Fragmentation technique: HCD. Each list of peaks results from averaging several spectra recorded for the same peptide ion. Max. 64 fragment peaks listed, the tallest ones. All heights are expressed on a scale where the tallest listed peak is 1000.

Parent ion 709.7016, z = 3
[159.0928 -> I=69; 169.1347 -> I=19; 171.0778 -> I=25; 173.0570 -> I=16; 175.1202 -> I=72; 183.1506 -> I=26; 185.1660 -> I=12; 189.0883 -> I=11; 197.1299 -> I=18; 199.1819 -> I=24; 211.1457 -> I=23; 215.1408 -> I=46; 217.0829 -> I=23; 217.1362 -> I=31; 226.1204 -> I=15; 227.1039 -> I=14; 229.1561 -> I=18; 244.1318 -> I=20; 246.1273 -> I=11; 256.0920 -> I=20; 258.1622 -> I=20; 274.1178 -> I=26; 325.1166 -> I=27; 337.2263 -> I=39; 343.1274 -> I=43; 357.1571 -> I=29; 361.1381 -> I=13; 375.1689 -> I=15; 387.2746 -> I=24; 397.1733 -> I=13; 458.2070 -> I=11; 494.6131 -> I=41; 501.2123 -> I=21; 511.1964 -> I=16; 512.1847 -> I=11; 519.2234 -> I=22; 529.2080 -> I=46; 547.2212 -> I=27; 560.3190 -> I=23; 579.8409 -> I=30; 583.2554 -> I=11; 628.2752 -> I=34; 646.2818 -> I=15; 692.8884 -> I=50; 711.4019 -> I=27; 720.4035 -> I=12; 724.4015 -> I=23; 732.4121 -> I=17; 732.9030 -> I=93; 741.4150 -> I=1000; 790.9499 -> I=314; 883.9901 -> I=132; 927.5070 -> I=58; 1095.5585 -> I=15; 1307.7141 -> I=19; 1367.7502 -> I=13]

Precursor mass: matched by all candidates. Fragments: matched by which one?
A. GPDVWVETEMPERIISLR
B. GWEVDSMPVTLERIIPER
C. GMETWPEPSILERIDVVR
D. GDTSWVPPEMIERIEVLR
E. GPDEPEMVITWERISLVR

D, sequence GDTSWVPPEMIERIEVLR. The b and y ions that match come to 1 for A, 1 for B, 1 for C, 12 for D and 2 for E.

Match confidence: secure
Fragment matches: imm. W 159.0928, VP-CO internal 169.1347, TS-H2O internal 171.0778, b2 173.0570, y1 175.1202, TS internal 189.0883, VP internal 197.1299, DT internal 217.0829, PE internal 227.1039, SW-CO internal 246.1273, b3-H2O 256.0920, SW internal 274.1178, b4-H2O 343.1274, TSW-H2O internal 357.1571, b4 361.1381, TSW internal 375.1689, y3 387.2746, a5 519.2234, b5-H2O 529.2080, b5 547.2212, y9(2+) 579.8409, b6-H2O 628.2752, b6 646.2818, y11(2+) 692.8884, y12-H2O(2+) 732.4121, y12-NH3(2+) 732.9030, y12(2+) 741.4150, y13(2+) 790.9499, y14(2+) 883.9901, y15(2+) 927.5070, y11-NH3 1367.7502